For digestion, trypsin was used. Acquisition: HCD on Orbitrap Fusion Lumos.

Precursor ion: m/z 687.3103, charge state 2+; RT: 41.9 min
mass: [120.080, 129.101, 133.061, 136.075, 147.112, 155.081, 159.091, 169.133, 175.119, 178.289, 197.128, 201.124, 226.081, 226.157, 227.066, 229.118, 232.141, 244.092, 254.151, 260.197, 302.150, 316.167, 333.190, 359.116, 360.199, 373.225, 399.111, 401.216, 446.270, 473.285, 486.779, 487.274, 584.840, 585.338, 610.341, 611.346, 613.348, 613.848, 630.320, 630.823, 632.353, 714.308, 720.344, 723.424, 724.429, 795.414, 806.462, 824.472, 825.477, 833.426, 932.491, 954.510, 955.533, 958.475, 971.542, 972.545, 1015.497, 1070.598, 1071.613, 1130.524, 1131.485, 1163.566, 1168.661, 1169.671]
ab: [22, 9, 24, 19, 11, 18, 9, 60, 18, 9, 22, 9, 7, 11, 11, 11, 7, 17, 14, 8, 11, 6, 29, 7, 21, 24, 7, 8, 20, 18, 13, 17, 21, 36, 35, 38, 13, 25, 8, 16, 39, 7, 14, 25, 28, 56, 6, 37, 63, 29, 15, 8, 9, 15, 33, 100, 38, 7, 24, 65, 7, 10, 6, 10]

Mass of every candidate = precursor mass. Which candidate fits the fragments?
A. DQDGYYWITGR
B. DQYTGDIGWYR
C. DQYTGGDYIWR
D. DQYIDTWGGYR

Result: A, DQDGYYWITGR.

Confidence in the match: very high, 99%
What each peak is: 136.075 imm Y, 159.091 imm W, 175.119 y1, 226.081 b2-H2O, 227.066 b2-NH3, 232.141 y2, 244.092 b2, 316.167 y3-NH3, 333.190 y3, 359.116 b3, 399.111 b4-NH3, 401.216 internal WIT, 446.270 y4, 632.353 y5, 795.414 y6, 958.475 y7, 1015.497 y8, 1130.524 y9